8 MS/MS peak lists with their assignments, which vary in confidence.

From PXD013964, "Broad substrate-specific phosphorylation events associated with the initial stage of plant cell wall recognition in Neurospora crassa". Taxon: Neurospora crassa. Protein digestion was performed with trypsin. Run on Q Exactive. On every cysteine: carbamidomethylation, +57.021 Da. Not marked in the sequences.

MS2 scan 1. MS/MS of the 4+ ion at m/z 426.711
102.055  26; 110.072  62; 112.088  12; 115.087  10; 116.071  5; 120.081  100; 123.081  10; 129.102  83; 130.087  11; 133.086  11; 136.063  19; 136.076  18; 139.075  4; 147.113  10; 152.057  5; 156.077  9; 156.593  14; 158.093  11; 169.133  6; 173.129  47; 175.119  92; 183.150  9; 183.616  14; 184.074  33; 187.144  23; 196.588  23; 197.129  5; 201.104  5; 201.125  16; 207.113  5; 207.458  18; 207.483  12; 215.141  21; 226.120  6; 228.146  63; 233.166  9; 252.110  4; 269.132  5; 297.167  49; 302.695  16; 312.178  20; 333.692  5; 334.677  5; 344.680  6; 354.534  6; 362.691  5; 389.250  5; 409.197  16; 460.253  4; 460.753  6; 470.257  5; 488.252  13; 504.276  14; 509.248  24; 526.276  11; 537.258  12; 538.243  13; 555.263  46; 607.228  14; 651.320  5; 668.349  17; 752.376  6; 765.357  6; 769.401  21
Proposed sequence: RAS[Phospho]PDKSITLENHR (confidence 99%)
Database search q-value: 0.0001 | Neutral mass: 1702.815 Da | Residues the ladder does not order: R1-A2, S3-D5, K6-I8, E11-N12
Interpreted peaks:
102.055  26 (imm E); 110.072  62 (imm H); 112.088  12 (imm R-NH3); 115.087  10 (unknown); 116.071  5 (unknown); 120.081  100 (unknown); 123.081  10 (unknown); 129.102  83 (unknown); 130.087  11 (unknown); 133.086  11 (unknown); 136.063  19 (unknown); 136.076  18 (unknown); 139.075  4 (unknown); 147.113  10 (unknown); 152.057  5 (unknown); 156.077  9 (unknown); 156.593  14 (y2++); 158.093  11 (y1-NH3); 169.133  6 (unknown); 173.129  47 (internal SI-CO); 175.119  92 (y1); 183.150  9 (unknown); 183.616  14 (unknown); 184.074  33 (unknown); 187.144  23 (internal IT-CO); 196.588  23 (unknown); 197.129  5 (internal IT-H2O); 201.104  5 (unknown); 201.125  16 (internal SI); 207.113  5 (unknown); 207.458  18 (unknown); 207.483  12 (unknown); 215.141  21 (internal IT); 226.120  6 (unknown); 228.146  63 (b2); 233.166  9 (unknown); 252.110  4 (internal NH); 269.132  5 (y4-H2O++); 297.167  49 (b3-H3PO4); 302.695  16 (unknown); 312.178  20 (y2); 333.692  5 (unknown); 334.677  5 (y5++); 344.680  6 (unknown); 354.534  6 (unknown); 362.691  5 (b7-H3PO4++); 389.250  5 (unknown); 409.197  16 (y3-NH3); 460.253  4 (unknown); 460.753  6 (unknown); 470.257  5 (unknown); 488.252  13 (unknown); 504.276  14 (unknown); 509.248  24 (b5-H3PO4); 526.276  11 (unknown); 537.258  12 (y4-H2O); 538.243  13 (y4-NH3); 555.263  46 (y4); 607.228  14 (b5); 651.320  5 (y5-NH3); 668.349  17 (y5); 752.376  6 (y6-NH3); 765.357  6 (b13++); 769.401  21 (y6)

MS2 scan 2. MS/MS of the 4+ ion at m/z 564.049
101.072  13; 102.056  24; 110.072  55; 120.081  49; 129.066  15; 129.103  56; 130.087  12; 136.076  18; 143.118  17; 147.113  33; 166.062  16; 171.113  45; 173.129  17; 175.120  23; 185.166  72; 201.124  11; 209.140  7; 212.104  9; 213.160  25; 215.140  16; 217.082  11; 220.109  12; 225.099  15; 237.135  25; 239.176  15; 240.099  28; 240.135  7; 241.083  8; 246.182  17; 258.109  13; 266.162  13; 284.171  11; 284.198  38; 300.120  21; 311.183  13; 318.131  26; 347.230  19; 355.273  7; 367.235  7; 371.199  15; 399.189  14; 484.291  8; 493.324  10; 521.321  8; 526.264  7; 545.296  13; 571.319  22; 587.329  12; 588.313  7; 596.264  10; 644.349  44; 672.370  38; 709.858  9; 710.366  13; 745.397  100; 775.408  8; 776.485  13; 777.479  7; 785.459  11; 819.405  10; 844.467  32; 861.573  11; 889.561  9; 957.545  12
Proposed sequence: VLEQENLQKEQEITSLSHK (confidence 90%)
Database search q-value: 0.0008 | Neutral mass: 2252.167 Da | Residues the ladder does not order: V1-L2, E3-E12
Interpreted peaks:
101.072  13 (imm Q); 102.056  24 (imm E); 110.072  55 (imm H); 120.081  49 (unknown); 129.066  15 (unknown); 129.103  56 (y1-H2O); 130.087  12 (y1-NH3); 136.076  18 (unknown); 143.118  17 (unknown); 147.113  33 (y1); 166.062  16 (unknown); 171.113  45 (unknown); 173.129  17 (unknown); 175.120  23 (unknown); 185.166  72 (a2); 201.124  11 (unknown); 209.140  7 (unknown); 212.104  9 (unknown); 213.160  25 (b2); 215.140  16 (unknown); 217.082  11 (unknown); 220.109  12 (unknown); 225.099  15 (unknown); 237.135  25 (unknown); 239.176  15 (unknown); 240.099  28 (unknown); 240.135  7 (unknown); 241.083  8 (unknown); 246.182  17 (unknown); 258.109  13 (unknown); 266.162  13 (y2-H2O); 284.171  11 (y2); 284.198  38 (unknown); 300.120  21 (unknown); 311.183  13 (unknown); 318.131  26 (unknown); 347.230  19 (unknown); 355.273  7 (unknown); 367.235  7 (unknown); 371.199  15 (y3); 399.189  14 (unknown); 484.291  8 (y4); 493.324  10 (unknown); 521.321  8 (unknown); 526.264  7 (unknown); 545.296  13 (unknown); 571.319  22 (y5); 587.329  12 (unknown); 588.313  7 (unknown); 596.264  10 (unknown); 644.349  44 (unknown); 672.370  38 (y6); 709.858  9 (unknown); 710.366  13 (unknown); 745.397  100 (unknown); 775.408  8 (unknown); 776.485  13 (unknown); 777.479  7 (unknown); 785.459  11 (y7); 819.405  10 (unknown); 844.467  32 (unknown); 861.573  11 (unknown); 889.561  9 (unknown); 957.545  12 (unknown)

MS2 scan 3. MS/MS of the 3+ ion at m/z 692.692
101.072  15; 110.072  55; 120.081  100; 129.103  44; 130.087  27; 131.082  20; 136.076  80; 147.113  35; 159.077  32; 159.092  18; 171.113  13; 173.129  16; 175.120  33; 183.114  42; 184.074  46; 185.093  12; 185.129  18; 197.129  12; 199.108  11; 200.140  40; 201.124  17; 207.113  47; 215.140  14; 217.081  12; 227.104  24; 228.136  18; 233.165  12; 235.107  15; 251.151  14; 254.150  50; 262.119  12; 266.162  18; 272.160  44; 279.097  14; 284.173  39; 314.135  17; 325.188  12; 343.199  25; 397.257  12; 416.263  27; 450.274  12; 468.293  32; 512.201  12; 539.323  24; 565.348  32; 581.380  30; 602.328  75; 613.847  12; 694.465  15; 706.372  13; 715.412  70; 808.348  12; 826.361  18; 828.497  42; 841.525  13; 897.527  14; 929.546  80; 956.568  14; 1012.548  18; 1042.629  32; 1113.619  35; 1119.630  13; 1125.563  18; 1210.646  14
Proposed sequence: QVSPESESIYDFIIALHK (confidence 99%)
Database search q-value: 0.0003 | Neutral mass: 2075.054 Da | Residues the ladder does not order: Q1-V2, S3-I9
Interpreted peaks:
101.072  15 (a1); 110.072  55 (imm H); 120.081  100 (imm F); 129.103  44 (y1-H2O); 130.087  27 (y1-NH3); 131.082  20 (unknown); 136.076  80 (imm Y); 147.113  35 (y1); 159.077  32 (unknown); 159.092  18 (unknown); 171.113  13 (unknown); 173.129  16 (unknown); 175.120  33 (unknown); 183.114  42 (unknown); 184.074  46 (unknown); 185.093  12 (unknown); 185.129  18 (unknown); 197.129  12 (unknown); 199.108  11 (unknown); 200.140  40 (a2); 201.124  17 (unknown); 207.113  47 (unknown); 215.140  14 (unknown); 217.081  12 (unknown); 227.104  24 (unknown); 228.136  18 (b2); 233.165  12 (unknown); 235.107  15 (unknown); 251.151  14 (unknown); 254.150  50 (unknown); 262.119  12 (unknown); 266.162  18 (y2-H2O); 272.160  44 (unknown); 279.097  14 (unknown); 284.173  39 (y2); 314.135  17 (internal SPE); 325.188  12 (unknown); 343.199  25 (unknown); 397.257  12 (y3); 416.263  27 (unknown); 450.274  12 (unknown); 468.293  32 (y4); 512.201  12 (unknown); 539.323  24 (unknown); 565.348  32 (unknown); 581.380  30 (y5); 602.328  75 (unknown); 613.847  12 (unknown); 694.465  15 (y6); 706.372  13 (unknown); 715.412  70 (unknown); 808.348  12 (unknown); 826.361  18 (b8-H2O); 828.497  42 (unknown); 841.525  13 (y7); 897.527  14 (unknown); 929.546  80 (unknown); 956.568  14 (y8); 1012.548  18 (unknown); 1042.629  32 (unknown); 1113.619  35 (unknown); 1119.630  13 (y9); 1125.563  18 (unknown); 1210.646  14 (unknown)

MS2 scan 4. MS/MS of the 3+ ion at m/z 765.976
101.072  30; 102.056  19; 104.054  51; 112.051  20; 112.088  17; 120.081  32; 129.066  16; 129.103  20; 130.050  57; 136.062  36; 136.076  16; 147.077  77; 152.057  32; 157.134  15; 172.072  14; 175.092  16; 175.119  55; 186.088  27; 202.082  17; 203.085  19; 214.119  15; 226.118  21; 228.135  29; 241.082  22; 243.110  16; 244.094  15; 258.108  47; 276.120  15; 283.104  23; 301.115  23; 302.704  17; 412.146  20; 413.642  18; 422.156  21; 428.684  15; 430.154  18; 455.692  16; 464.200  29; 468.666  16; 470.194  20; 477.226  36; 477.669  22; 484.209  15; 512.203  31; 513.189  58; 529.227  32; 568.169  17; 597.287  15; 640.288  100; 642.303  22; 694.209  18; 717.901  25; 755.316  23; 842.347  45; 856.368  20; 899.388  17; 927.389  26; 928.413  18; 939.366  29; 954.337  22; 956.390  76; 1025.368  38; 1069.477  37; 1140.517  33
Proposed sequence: RS[Phospho]EDGSGGQAMALNSDYGNMR (confidence 90%); else RSEDGS[Phospho]GGQAMALNSDYGNMR (confidence 10%)
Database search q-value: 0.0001 | Neutral mass: 2294.906 Da | Residues the ladder does not order: R1-D4, G5-G8, G18-M20
Interpreted peaks, taking the likeliest candidate:
101.072  30 (imm Q); 102.056  19 (imm E); 104.054  51 (imm M); 112.051  20 (unknown); 112.088  17 (imm R-NH3); 120.081  32 (unknown); 129.066  16 (unknown); 129.103  20 (unknown); 130.050  57 (unknown); 136.062  36 (unknown); 136.076  16 (imm Y); 147.077  77 (unknown); 152.057  32 (unknown); 157.134  15 (unknown); 172.072  14 (internal GN); 175.092  16 (internal AM-CO); 175.119  55 (y1); 186.088  27 (internal GQ); 202.082  17 (internal NS); 203.085  19 (internal AM); 214.119  15 (unknown); 226.118  21 (unknown); 228.135  29 (internal LN); 241.082  22 (unknown); 243.110  16 (internal GGQ); 244.094  15 (unknown); 258.108  47 (unknown); 276.120  15 (unknown); 283.104  23 (unknown); 301.115  23 (unknown); 302.704  17 (unknown); 412.146  20 (unknown); 413.642  18 (b8++); 422.156  21 (unknown); 428.684  15 (b9-H3PO4++); 430.154  18 (unknown); 455.692  16 (unknown); 464.200  29 (b10-H3PO4++); 468.666  16 (b9-H2O++); 470.194  20 (b4-H3PO4); 477.226  36 (y4); 477.669  22 (b9++); 484.209  15 (unknown); 512.203  31 (unknown); 513.189  58 (b10++); 529.227  32 (unknown); 568.169  17 (b4); 597.287  15 (unknown); 640.288  100 (y5); 642.303  22 (unknown); 694.209  18 (unknown); 717.901  25 (unknown); 755.316  23 (y6); 842.347  45 (y7); 856.368  20 (unknown); 899.388  17 (unknown); 927.389  26 (b10-H3PO4); 928.413  18 (unknown); 939.366  29 (y8-NH3); 954.337  22 (b9); 956.390  76 (y8); 1025.368  38 (b10); 1069.477  37 (y9); 1140.517  33 (y10)

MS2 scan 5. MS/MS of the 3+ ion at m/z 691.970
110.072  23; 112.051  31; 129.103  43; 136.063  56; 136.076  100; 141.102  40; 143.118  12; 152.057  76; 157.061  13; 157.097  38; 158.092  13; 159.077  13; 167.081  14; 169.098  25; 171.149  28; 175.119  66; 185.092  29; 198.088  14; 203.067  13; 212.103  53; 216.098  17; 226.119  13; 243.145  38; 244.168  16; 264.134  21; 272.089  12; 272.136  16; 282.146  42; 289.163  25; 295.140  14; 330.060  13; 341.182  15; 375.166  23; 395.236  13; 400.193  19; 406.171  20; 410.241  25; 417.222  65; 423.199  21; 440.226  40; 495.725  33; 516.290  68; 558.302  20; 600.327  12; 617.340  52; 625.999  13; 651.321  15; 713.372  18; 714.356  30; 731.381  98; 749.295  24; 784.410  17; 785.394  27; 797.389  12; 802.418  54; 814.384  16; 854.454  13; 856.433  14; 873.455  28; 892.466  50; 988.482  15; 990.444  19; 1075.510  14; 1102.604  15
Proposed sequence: KNS[Phospho]QPNYSSDAANTVQNR (confidence 99%)
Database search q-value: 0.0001 | Neutral mass: 2072.888 Da | Residues the ladder does not order: K1-N2, S3-N6, Y7-S8
Interpreted peaks:
110.072  23 (unknown); 112.051  31 (unknown); 129.103  43 (unknown); 136.063  56 (unknown); 136.076  100 (imm Y); 141.102  40 (unknown); 143.118  12 (unknown); 152.057  76 (unknown); 157.061  13 (unknown); 157.097  38 (unknown); 158.092  13 (y1-NH3); 159.077  13 (unknown); 167.081  14 (unknown); 169.098  25 (unknown); 171.149  28 (unknown); 175.119  66 (y1); 185.092  29 (unknown); 198.088  14 (internal NT-H2O); 203.067  13 (internal SD); 212.103  53 (internal PN); 216.098  17 (internal NT); 226.119  13 (b2-NH3); 243.145  38 (b2); 244.168  16 (unknown); 264.134  21 (unknown); 272.089  12 (unknown); 272.136  16 (y2-NH3); 282.146  42 (unknown); 289.163  25 (y2); 295.140  14 (unknown); 330.060  13 (unknown); 341.182  15 (unknown); 375.166  23 (internal PNY); 395.236  13 (unknown); 400.193  19 (y3-NH3); 406.171  20 (unknown); 410.241  25 (unknown); 417.222  65 (y3); 423.199  21 (unknown); 440.226  40 (b4-H3PO4); 495.725  33 (unknown); 516.290  68 (y4); 558.302  20 (unknown); 600.327  12 (unknown); 617.340  52 (y5); 625.999  13 (unknown); 651.321  15 (b6-H3PO4); 713.372  18 (y6-H2O); 714.356  30 (y6-NH3); 731.381  98 (y6); 749.295  24 (b6); 784.410  17 (y7-H2O); 785.394  27 (y7-NH3); 797.389  12 (unknown); 802.418  54 (y7); 814.384  16 (b7-H3PO4); 854.454  13 (unknown); 856.433  14 (y8-NH3); 873.455  28 (y8); 892.466  50 (unknown); 988.482  15 (y9); 990.444  19 (unknown); 1075.510  14 (y10); 1102.604  15 (unknown)

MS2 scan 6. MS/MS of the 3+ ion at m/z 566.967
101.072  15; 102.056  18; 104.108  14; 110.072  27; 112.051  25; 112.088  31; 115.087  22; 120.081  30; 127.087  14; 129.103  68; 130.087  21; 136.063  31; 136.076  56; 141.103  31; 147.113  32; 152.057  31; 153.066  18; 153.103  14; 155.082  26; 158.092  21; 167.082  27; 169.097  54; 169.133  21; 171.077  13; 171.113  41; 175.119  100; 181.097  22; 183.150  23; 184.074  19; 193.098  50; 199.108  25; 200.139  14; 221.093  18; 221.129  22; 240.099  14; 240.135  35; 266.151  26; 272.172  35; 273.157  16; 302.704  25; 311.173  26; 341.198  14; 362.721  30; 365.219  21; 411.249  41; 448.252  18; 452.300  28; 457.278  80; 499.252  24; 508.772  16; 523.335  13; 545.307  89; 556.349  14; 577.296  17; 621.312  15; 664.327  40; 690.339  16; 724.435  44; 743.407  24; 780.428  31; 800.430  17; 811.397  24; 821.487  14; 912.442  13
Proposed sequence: AKSET[Phospho]PIAPPAVPAAAK (confidence 70%); else AKS[Phospho]ETPIAPPAVPAAAK (confidence 15%)
Neutral mass: 1697.879 Da
Interpreted peaks, taking the likeliest candidate:
101.072  15 (unknown); 102.056  18 (imm E); 104.108  14 (unknown); 110.072  27 (unknown); 112.051  25 (unknown); 112.088  31 (unknown); 115.087  22 (unknown); 120.081  30 (unknown); 127.087  14 (unknown); 129.103  68 (y1-H2O); 130.087  21 (y1-NH3); 136.063  31 (unknown); 136.076  56 (unknown); 141.103  31 (unknown); 147.113  32 (y1); 152.057  31 (unknown); 153.066  18 (unknown); 153.103  14 (unknown); 155.082  26 (unknown); 158.092  21 (unknown); 167.082  27 (unknown); 169.097  54 (unknown); 169.133  21 (unknown); 171.077  13 (unknown); 171.113  41 (unknown); 175.119  100 (unknown); 181.097  22 (unknown); 183.150  23 (unknown); 184.074  19 (unknown); 193.098  50 (unknown); 199.108  25 (unknown); 200.139  14 (b2); 221.093  18 (unknown); 221.129  22 (unknown); 240.099  14 (unknown); 240.135  35 (unknown); 266.151  26 (unknown); 272.172  35 (unknown); 273.157  16 (unknown); 302.704  25 (unknown); 311.173  26 (unknown); 341.198  14 (unknown); 362.721  30 (y8++); 365.219  21 (unknown); 411.249  41 (y9++); 448.252  18 (unknown); 452.300  28 (unknown); 457.278  80 (y5); 499.252  24 (b5-H3PO4); 508.772  16 (unknown); 523.335  13 (unknown); 545.307  89 (unknown); 556.349  14 (y6); 577.296  17 (unknown); 621.312  15 (unknown); 664.327  40 (unknown); 690.339  16 (unknown); 724.435  44 (y8); 743.407  24 (unknown); 780.428  31 (b8-H3PO4); 800.430  17 (unknown); 811.397  24 (unknown); 821.487  14 (y9); 912.442  13 (unknown)

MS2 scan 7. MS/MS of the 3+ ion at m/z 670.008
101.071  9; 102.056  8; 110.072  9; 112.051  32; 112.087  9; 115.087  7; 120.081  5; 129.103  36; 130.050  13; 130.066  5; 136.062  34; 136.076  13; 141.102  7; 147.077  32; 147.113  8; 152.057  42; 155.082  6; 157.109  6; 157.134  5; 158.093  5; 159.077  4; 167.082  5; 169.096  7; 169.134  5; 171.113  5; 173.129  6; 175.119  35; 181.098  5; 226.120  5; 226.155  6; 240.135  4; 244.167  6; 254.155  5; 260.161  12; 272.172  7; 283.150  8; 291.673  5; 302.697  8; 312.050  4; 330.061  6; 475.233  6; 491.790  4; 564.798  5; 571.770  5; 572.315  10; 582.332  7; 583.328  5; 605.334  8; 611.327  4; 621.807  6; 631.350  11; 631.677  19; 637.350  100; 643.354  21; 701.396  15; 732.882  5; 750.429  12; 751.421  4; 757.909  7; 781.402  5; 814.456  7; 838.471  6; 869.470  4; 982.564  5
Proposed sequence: RGS[Phospho]IAGSIGSAGGRPISAASR (confidence 80%); else RGSIAGS[Phospho]IGSAGGRPISAASR (confidence 5%)
Neutral mass: 2007.002 Da
Interpreted peaks, taking the likeliest candidate:
101.071  9 (unknown); 102.056  8 (unknown); 110.072  9 (unknown); 112.051  32 (unknown); 112.087  9 (imm R-NH3); 115.087  7 (unknown); 120.081  5 (unknown); 129.103  36 (unknown); 130.050  13 (unknown); 130.066  5 (unknown); 136.062  34 (unknown); 136.076  13 (unknown); 141.102  7 (unknown); 147.077  32 (unknown); 147.113  8 (unknown); 152.057  42 (unknown); 155.082  6 (unknown); 157.109  6 (y1-H2O); 157.134  5 (unknown); 158.093  5 (y1-NH3); 159.077  4 (unknown); 167.082  5 (unknown); 169.096  7 (unknown); 169.134  5 (unknown); 171.113  5 (unknown); 173.129  6 (unknown); 175.119  35 (y1); 181.098  5 (unknown); 226.120  5 (unknown); 226.155  6 (unknown); 240.135  4 (unknown); 244.167  6 (unknown); 254.155  5 (unknown); 260.161  12 (unknown); 272.172  7 (unknown); 283.150  8 (b3-H3PO4); 291.673  5 (unknown); 302.697  8 (unknown); 312.050  4 (unknown); 330.061  6 (unknown); 475.233  6 (unknown); 491.790  4 (unknown); 564.798  5 (unknown); 571.770  5 (unknown); 572.315  10 (unknown); 582.332  7 (unknown); 583.328  5 (unknown); 605.334  8 (b14-H3PO4++); 611.327  4 (b7-H3PO4); 621.807  6 (unknown); 631.350  11 (unknown); 631.677  19 (unknown); 637.350  100 (precursor-H3PO4+++); 643.354  21 (unknown); 701.396  15 (y7); 732.882  5 (unknown); 750.429  12 (unknown); 751.421  4 (unknown); 757.909  7 (y17++); 781.402  5 (unknown); 814.456  7 (y18++); 838.471  6 (unknown); 869.470  4 (unknown); 982.564  5 (unknown)

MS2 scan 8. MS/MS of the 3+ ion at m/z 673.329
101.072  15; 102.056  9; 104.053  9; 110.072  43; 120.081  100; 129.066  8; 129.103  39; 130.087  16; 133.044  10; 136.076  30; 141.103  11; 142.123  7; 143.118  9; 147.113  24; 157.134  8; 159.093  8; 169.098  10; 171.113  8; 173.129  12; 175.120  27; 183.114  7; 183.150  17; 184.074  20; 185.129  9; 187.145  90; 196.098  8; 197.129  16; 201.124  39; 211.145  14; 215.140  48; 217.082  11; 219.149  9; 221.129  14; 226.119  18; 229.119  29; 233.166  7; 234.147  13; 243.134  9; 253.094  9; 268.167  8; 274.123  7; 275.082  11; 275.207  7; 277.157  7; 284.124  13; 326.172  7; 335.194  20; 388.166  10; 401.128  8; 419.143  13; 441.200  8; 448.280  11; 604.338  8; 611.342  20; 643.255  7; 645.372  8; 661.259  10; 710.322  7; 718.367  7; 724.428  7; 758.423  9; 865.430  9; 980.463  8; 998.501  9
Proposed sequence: EITDSDIFVNCIYLTSK (confidence 99%)
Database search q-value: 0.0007 | Neutral mass: 2016.965 Da | Residues the ladder does not order: E1-I2, T3-V9, N10-C11
Interpreted peaks:
101.072  15 (unknown); 102.056  9 (a1); 104.053  9 (unknown); 110.072  43 (unknown); 120.081  100 (imm F); 129.066  8 (unknown); 129.103  39 (y1-H2O); 130.087  16 (y1-NH3); 133.044  10 (imm C(cam)); 136.076  30 (imm Y); 141.103  11 (unknown); 142.123  7 (unknown); 143.118  9 (unknown); 147.113  24 (y1); 157.134  8 (unknown); 159.093  8 (y3-H2O++); 169.098  10 (unknown); 171.113  8 (unknown); 173.129  12 (unknown); 175.120  27 (unknown); 183.114  7 (unknown); 183.150  17 (unknown); 184.074  20 (unknown); 185.129  9 (unknown); 187.145  90 (unknown); 196.098  8 (unknown); 197.129  16 (unknown); 201.124  39 (unknown); 211.145  14 (unknown); 215.140  48 (a2); 217.082  11 (unknown); 219.149  9 (unknown); 221.129  14 (unknown); 226.119  18 (unknown); 229.119  29 (unknown); 233.166  7 (unknown); 234.147  13 (y2); 243.134  9 (b2); 253.094  9 (unknown); 268.167  8 (unknown); 274.123  7 (unknown); 275.082  11 (unknown); 275.207  7 (unknown); 277.157  7 (unknown); 284.124  13 (unknown); 326.172  7 (b3-H2O); 335.194  20 (y3); 388.166  10 (internal NCI); 401.128  8 (unknown); 419.143  13 (internal TDSD); 441.200  8 (b4-H2O); 448.280  11 (y4); 604.338  8 (unknown); 611.342  20 (y5); 643.255  7 (b6-H2O); 645.372  8 (unknown); 661.259  10 (unknown); 710.322  7 (unknown); 718.367  7 (unknown); 724.428  7 (y6); 758.423  9 (unknown); 865.430  9 (unknown); 980.463  8 (unknown); 998.501  9 (y8)